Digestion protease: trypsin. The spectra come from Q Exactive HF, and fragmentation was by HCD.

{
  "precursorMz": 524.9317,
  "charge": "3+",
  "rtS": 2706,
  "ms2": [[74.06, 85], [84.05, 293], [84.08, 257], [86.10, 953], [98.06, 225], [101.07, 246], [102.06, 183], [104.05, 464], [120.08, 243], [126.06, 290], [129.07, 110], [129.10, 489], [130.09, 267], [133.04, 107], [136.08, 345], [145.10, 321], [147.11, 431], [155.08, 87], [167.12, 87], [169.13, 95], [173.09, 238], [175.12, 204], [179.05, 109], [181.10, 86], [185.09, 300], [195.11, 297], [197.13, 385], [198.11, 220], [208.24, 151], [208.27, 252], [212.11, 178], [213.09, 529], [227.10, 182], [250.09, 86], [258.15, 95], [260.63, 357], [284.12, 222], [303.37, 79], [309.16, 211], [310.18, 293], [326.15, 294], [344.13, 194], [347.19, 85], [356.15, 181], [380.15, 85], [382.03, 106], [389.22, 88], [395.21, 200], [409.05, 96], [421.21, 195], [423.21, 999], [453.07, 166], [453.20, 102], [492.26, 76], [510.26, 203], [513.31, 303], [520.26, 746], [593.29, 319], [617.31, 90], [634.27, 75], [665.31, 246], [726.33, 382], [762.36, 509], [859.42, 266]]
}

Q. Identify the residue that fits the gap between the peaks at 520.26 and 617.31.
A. The gap equals 97.05 and corresponds to proline (P), which has a residue mass of 97.05.

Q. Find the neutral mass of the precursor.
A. The value is 1571.773 Da, the product of (m/z − 1.00728) and 3.

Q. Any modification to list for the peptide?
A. Nope.

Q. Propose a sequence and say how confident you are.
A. MPPPPPPPPPEEYK, probability 98%

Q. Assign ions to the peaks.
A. [(74.06, "y1(2+)"), (84.05, "immonium E-18"), (84.08, "immonium K-17"), (102.06, "immonium E"), (104.05, "immonium M"), (129.10, "y1-18"), (130.09, "y1-17"), (136.08, "immonium Y"), (147.11, "y1"), (310.18, "y2"), (326.15, "b3"), (356.15, "internal-PEE"), (389.22, "internal-PPPP"), (395.21, "a4"), (421.21, "y3-18"), (423.21, "b4"), (453.20, "internal-PPEE"), (492.26, "a5"), (520.26, "b5"), (617.31, "b6"), (665.31, "y5"), (762.36, "y6"), (859.42, "y7")]

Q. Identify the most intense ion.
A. Ion: b4. m/z: 423.21. Corresponds to the first 4 residues (MPPP), charge 1+.

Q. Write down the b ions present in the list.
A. b3, b4, b5 and b6.